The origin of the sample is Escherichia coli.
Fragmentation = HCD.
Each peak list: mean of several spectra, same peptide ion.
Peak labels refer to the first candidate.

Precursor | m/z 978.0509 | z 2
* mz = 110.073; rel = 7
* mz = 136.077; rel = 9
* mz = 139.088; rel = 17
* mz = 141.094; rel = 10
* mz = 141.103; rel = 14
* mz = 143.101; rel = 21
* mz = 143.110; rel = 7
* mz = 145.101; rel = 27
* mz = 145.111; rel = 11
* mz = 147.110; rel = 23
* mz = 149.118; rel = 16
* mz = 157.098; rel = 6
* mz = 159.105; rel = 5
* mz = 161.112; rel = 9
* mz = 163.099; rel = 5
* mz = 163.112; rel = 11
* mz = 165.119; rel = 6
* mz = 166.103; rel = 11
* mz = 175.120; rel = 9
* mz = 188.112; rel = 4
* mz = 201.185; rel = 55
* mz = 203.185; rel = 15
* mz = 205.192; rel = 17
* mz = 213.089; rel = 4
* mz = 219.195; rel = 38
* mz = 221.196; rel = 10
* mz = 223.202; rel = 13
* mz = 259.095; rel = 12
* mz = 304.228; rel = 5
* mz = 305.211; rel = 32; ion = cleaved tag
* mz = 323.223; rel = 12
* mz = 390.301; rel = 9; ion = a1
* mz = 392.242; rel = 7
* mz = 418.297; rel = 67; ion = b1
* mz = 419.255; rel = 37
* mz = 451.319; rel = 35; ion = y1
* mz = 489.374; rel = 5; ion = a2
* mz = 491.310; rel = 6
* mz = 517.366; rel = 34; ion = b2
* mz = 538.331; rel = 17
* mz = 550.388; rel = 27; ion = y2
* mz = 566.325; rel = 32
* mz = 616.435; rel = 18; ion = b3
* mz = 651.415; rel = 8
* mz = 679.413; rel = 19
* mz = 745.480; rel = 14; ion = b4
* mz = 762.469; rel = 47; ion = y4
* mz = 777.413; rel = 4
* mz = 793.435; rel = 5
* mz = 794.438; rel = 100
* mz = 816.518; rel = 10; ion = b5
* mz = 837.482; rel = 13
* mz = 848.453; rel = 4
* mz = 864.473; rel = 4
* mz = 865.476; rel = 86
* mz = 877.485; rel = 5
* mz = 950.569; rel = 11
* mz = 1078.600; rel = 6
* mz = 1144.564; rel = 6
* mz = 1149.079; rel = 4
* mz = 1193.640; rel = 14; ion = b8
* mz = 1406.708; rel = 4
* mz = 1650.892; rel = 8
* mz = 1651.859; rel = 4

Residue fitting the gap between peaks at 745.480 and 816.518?
Measured gap 71.038 versus residue mass 71.037: a match to alanine (A).

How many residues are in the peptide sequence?
Length: 12 residues.

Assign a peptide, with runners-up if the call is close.
(itraq8)-IVVEAFDDPDVK(itraq8) [0.99]

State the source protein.
Protein CreA (creA, P0AE91), residues 40 to 51.

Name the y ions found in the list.
y1, y2 and y4.